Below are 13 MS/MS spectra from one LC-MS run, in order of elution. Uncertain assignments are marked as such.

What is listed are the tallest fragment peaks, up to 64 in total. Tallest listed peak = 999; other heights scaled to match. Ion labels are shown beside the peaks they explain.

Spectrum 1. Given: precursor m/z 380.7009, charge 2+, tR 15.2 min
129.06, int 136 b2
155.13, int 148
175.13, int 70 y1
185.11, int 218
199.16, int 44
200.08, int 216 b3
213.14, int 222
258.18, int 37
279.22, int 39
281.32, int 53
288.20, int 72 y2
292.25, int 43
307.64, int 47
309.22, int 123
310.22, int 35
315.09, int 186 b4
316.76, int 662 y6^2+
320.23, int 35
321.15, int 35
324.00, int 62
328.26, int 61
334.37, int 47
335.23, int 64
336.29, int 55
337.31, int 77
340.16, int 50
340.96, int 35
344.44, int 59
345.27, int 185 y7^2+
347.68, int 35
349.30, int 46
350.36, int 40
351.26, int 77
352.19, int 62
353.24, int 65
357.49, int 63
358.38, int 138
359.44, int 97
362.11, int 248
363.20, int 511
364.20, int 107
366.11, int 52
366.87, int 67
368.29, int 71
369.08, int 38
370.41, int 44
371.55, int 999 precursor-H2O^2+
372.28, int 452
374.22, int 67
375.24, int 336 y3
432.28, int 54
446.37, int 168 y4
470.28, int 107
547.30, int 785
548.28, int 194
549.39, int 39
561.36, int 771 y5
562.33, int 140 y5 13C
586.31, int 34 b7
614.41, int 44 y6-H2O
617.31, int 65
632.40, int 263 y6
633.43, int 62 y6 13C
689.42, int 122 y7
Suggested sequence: AGAN(+0.98)ASIR
Match probability: 0.99
Alternatives: -

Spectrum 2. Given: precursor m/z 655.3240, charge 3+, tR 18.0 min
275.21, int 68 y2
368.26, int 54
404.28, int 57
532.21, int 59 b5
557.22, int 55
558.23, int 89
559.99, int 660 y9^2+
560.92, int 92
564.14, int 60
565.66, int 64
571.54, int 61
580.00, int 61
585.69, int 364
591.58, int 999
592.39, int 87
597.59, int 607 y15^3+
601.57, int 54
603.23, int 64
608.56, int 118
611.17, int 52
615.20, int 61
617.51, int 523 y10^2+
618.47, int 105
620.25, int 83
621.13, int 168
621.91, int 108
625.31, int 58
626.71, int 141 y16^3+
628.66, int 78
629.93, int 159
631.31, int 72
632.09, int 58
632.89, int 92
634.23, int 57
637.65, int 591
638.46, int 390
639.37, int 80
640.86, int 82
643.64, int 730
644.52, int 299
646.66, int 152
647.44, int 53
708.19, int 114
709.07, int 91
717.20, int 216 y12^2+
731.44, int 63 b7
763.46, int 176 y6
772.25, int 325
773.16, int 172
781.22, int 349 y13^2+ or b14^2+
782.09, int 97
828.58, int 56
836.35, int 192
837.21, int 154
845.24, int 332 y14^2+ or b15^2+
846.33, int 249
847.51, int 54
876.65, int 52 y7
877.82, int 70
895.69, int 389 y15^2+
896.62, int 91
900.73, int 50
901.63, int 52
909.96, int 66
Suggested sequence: SSTQQQAN(+0.98)NKLTEEEKK
Match probability: 0.90
Alternatives: -

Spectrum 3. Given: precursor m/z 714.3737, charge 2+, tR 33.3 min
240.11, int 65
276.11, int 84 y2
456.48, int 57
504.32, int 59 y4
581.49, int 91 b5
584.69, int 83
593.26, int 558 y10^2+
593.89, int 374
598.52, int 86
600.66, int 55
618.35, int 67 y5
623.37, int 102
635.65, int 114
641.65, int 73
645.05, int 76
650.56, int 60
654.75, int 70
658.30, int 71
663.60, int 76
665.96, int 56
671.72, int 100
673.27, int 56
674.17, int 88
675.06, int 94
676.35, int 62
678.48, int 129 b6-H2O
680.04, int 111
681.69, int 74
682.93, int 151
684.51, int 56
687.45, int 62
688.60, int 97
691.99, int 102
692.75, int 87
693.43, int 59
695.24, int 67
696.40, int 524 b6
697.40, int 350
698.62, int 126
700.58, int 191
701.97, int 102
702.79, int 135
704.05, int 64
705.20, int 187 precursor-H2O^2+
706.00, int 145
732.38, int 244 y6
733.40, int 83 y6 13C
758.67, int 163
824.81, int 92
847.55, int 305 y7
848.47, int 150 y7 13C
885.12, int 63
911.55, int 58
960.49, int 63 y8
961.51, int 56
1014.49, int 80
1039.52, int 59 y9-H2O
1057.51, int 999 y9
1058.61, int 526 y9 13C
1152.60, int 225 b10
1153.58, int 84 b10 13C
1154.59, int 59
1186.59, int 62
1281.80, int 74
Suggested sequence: IEKPIN(+0.98)NNLDEK
Match probability: 0.90
Alternatives: IEKPINN(+0.98)NLDEK (confidence 0.05)

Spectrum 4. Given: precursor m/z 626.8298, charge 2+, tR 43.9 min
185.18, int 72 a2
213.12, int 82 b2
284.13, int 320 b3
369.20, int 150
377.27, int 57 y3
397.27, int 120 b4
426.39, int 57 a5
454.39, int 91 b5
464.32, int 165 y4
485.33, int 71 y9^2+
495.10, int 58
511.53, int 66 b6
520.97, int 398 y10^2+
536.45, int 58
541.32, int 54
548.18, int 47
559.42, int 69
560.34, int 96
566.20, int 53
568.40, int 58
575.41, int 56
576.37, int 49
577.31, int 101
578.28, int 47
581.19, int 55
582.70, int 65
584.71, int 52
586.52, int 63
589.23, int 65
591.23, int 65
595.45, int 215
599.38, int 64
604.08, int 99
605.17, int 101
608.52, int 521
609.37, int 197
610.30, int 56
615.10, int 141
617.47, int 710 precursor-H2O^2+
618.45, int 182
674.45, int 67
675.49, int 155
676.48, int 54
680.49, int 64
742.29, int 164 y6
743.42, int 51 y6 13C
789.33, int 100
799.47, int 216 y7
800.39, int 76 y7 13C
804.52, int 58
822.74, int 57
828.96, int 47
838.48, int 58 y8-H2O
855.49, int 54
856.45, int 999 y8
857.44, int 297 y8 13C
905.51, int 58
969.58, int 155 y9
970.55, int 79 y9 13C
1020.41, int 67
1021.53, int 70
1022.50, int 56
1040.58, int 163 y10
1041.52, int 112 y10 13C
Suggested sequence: LVAIGGN(+0.98)YSTTR
Match probability: 0.98
Alternatives: -

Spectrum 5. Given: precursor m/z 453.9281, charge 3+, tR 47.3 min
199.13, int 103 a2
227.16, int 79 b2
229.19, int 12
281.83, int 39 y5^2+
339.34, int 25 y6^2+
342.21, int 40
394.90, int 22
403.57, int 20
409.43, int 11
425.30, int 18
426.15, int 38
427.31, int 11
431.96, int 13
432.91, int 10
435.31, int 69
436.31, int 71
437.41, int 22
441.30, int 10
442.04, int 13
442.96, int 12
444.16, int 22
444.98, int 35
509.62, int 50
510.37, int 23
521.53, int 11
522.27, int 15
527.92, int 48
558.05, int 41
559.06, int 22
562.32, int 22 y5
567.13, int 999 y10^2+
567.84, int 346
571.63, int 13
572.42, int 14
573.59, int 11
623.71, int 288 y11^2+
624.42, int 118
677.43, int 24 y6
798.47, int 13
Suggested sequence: ILDLVEN(+0.98)SSIKK
Match probability: 0.99
Alternatives: -

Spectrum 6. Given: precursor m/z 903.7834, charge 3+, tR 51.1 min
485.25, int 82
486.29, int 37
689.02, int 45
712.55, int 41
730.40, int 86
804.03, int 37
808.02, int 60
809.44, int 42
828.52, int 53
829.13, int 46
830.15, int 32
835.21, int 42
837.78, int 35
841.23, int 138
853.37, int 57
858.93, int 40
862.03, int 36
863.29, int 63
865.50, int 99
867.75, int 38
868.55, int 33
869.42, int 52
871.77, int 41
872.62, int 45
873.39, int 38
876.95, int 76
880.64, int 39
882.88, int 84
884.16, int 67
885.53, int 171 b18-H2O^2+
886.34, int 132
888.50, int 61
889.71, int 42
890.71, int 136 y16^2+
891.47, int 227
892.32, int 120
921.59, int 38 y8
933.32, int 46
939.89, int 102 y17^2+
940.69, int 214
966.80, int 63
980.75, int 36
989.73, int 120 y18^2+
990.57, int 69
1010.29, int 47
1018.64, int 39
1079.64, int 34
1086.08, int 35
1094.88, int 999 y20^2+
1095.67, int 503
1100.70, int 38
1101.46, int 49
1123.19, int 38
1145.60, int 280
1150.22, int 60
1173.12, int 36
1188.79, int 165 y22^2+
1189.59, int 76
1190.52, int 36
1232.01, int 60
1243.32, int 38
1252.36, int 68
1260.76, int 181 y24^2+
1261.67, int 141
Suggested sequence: STGSSTPIVVNDDGKSQNIYQAVAEK as its M+1 isotope
Match probability: 0.60
Alternatives: STGSSTPIVVN(+0.98)DDGKSQNIYQAVAEK (confidence 0.10)

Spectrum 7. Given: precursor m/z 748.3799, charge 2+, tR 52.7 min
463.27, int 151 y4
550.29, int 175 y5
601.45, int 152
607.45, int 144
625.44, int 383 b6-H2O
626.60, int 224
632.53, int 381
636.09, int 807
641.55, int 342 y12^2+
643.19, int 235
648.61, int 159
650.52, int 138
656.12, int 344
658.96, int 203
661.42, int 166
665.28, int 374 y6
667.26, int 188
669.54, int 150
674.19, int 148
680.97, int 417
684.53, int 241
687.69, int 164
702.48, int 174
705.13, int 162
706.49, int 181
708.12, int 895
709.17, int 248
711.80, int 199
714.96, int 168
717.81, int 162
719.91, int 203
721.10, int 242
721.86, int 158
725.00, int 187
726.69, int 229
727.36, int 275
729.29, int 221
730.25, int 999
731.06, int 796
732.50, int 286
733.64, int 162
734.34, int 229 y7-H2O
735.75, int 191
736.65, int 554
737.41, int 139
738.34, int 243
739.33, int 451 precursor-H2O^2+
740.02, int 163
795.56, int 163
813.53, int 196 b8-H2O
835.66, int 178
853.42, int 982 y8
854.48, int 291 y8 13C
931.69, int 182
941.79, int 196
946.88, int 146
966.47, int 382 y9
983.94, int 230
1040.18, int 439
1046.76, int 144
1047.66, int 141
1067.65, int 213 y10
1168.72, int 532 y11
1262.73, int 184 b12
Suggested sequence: TLITTLTSDSNN(+0.98)SK
Match probability: 0.65
Alternatives: TLITTLTSDSN(+0.98)NSK (confidence 0.30)

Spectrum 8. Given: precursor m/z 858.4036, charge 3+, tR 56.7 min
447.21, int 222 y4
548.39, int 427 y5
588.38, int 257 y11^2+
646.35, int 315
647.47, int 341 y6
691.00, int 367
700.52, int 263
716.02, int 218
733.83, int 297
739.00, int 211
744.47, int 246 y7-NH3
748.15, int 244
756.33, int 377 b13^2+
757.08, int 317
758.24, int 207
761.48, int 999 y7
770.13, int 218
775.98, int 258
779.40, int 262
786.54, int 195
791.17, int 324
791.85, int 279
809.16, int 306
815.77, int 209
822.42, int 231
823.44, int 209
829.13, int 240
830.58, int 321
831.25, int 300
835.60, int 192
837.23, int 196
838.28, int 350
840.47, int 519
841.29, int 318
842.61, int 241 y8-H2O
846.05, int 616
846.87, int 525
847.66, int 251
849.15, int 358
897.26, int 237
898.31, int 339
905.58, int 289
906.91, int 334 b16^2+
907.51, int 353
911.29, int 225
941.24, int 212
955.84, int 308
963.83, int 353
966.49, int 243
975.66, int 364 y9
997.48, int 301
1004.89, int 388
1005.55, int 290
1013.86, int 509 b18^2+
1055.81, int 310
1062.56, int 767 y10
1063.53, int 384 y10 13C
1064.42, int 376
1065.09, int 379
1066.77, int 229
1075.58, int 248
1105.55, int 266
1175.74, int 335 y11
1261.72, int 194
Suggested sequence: QTKDFNISGDYELSDVNVTN(+0.98)GQK
Match probability: 0.80
Alternatives: QTKDFNISGDYELSDVNVTNGQ(+0.98)K (confidence 0.05)

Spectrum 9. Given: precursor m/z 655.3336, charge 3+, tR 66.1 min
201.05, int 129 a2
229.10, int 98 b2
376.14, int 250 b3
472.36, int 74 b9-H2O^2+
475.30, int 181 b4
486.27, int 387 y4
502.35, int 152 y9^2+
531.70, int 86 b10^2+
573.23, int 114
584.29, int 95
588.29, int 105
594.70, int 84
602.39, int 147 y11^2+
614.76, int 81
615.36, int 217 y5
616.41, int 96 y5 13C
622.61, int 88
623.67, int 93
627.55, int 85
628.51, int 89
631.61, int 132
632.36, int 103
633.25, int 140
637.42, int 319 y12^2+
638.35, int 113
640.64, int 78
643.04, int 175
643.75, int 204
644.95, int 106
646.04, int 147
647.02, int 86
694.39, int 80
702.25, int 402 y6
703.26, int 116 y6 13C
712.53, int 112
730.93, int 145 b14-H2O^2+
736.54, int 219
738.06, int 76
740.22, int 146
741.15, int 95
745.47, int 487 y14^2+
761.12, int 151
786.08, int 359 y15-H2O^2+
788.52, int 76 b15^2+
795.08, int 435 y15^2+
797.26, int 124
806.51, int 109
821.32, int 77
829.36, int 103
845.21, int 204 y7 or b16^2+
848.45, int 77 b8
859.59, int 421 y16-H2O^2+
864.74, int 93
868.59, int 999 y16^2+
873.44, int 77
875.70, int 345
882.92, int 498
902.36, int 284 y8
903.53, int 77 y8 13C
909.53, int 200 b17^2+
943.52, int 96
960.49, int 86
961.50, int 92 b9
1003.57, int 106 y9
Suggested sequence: DLFVSQASLTGE(+14.02)SEPIEK
Match probability: 0.90
Alternatives: -

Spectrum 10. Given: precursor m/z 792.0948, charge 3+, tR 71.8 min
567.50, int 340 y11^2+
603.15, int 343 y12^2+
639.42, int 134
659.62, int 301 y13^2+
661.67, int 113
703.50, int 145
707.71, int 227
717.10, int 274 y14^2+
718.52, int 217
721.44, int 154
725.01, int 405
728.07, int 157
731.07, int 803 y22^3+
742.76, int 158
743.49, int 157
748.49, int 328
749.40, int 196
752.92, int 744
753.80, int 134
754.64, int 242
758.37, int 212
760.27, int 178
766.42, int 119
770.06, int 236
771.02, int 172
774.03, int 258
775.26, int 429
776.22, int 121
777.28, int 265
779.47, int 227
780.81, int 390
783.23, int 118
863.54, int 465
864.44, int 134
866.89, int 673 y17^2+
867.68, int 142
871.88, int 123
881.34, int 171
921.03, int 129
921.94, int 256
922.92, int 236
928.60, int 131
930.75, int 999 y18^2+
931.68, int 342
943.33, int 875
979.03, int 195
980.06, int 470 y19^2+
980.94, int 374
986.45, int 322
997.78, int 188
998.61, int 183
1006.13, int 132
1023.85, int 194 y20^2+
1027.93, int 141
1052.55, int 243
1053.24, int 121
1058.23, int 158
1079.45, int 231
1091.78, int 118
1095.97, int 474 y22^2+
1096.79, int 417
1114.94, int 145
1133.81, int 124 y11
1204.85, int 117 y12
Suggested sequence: LASGSVQEVADIAPVAHLAAIEGR
Match probability: 0.60
Alternatives: -

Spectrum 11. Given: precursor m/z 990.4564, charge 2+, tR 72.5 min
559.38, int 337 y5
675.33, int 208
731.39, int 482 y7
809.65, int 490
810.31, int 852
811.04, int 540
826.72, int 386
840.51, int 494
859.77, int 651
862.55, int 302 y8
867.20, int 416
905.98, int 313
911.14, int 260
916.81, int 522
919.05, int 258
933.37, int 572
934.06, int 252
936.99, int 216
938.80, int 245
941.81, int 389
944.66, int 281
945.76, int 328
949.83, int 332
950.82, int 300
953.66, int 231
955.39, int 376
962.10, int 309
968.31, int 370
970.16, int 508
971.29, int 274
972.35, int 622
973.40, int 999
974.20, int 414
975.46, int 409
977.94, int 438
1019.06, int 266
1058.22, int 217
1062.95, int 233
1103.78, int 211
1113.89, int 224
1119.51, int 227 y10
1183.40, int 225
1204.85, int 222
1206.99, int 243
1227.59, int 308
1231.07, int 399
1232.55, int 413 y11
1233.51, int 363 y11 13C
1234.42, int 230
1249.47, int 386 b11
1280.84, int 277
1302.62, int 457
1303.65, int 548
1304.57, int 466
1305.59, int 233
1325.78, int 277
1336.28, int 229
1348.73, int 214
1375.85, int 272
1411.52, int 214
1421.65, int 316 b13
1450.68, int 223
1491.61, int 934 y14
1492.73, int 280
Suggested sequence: N(+0.98)M(+15.99)LLGSDLEQMGDAELAR
Match probability: 0.50
Alternatives: NM(+15.99)LLGSDLEQ(+0.98)MGDAELAR (confidence 0.30)

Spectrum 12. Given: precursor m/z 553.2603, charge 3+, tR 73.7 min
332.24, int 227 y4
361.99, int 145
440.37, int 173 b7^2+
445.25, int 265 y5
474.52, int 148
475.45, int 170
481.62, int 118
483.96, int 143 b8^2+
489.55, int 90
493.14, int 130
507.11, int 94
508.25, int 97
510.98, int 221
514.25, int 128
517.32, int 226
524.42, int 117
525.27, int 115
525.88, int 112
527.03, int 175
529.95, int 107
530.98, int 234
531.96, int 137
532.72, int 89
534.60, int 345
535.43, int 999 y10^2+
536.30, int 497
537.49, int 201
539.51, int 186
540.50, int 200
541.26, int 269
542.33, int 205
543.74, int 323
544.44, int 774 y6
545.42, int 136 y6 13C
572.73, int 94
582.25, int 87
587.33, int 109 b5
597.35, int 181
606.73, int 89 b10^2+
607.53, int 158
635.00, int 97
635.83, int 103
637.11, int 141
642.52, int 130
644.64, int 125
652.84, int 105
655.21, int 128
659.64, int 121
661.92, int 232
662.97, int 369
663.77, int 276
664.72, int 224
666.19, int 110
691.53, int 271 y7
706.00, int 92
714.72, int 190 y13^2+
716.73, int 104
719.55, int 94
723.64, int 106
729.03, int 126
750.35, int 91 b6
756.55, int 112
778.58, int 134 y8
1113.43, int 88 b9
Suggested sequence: NDGNWYESFVIGAGK as its M+1 isotope
Match probability: 0.99
Alternatives: -

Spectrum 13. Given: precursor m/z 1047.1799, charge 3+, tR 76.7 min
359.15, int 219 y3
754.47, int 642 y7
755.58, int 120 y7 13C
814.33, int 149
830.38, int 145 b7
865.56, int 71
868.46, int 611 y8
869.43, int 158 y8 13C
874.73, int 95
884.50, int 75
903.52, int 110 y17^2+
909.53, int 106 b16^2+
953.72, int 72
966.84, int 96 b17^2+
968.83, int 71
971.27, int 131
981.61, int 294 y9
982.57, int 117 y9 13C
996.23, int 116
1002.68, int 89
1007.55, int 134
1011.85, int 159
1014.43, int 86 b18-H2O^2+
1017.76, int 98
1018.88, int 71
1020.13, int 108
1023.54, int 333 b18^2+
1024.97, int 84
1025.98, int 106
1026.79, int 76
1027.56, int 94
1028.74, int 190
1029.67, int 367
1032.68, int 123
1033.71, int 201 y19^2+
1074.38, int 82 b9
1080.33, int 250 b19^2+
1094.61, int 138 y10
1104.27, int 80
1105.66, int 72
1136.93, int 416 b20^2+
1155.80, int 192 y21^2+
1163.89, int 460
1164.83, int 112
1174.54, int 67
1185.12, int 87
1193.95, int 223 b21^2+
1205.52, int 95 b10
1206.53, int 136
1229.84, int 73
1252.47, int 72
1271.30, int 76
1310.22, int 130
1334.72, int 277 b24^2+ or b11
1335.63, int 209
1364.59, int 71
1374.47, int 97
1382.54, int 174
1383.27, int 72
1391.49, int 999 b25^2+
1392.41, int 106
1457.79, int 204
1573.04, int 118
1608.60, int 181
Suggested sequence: VLPEEDM(+15.99)PFMEN(+0.98)GTPLDIILNPQGIPSR
Match probability: 0.85
Alternatives: VLPEEDMPFM(+15.99)EN(+0.98)GTPLDIILNPQGIPSR (confidence 0.05)

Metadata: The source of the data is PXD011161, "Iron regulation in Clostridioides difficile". Species sampled: Clostridioides difficile 050-P50-2011. Recorded for this sample: material: cells (cytoplasmic proteome); genotype: wild type; treatment: low iron; dose: 0.2 µM iron; time: exponential growth phase; medium: Clostridium difficile minimal medium (CDMM). Digestion protease: trypsin. Acquisition: CID on LTQ Orbitrap Elite. Fragment tolerance: 0.5 m/z.